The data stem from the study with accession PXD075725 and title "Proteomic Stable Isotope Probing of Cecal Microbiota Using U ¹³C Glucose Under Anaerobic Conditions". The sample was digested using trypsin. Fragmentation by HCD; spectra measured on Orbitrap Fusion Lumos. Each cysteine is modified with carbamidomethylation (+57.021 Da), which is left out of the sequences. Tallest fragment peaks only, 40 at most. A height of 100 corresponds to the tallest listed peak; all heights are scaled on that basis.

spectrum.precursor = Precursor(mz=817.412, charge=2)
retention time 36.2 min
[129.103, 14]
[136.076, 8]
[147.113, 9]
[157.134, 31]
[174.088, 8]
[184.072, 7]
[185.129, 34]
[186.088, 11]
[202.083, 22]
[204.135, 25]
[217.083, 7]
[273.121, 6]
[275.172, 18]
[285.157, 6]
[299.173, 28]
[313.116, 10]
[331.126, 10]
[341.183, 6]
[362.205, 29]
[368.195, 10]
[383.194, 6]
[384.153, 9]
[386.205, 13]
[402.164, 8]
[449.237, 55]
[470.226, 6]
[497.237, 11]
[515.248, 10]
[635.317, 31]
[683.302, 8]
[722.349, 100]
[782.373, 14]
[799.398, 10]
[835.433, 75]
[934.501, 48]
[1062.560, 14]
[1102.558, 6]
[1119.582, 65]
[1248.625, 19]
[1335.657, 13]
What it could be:
1. LANSEGQVISWSSAGK (prob. 0.99)
Modified residues: none
Intensity explained: 96%
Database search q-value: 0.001
Measured neutral mass: 1632.809 Da
Assignments: 129.103 is y1-18 | 147.113 is y1 | 157.134 is a2 | 174.088 is internal NS-28 | 184.072 is internal NS-18 | 185.129 is b2 | 186.088 is internal AN | 202.083 is internal NS | 204.135 is y2 | 217.083 is internal SE | 273.121 is internal ANS | 275.172 is y3 | 285.157 is internal GQV | 299.173 is b3 | 313.116 is internal NSE-18 | 331.126 is internal NSE | 362.205 is y4 | 368.195 is b4-18 | 386.205 is b4 | 402.164 is internal ANSE | 449.237 is y5 | 497.237 is b5-18 | 515.248 is b5 | 635.317 is y6 | 683.302 is b7-17 | 722.349 is y7 | 782.373 is b8-17 | 799.398 is b8 | 835.433 is y8 | 934.501 is y9 | 1062.560 is y10 | 1102.558 is y11-17 | 1119.582 is y11 | 1248.625 is y12 | 1335.657 is y13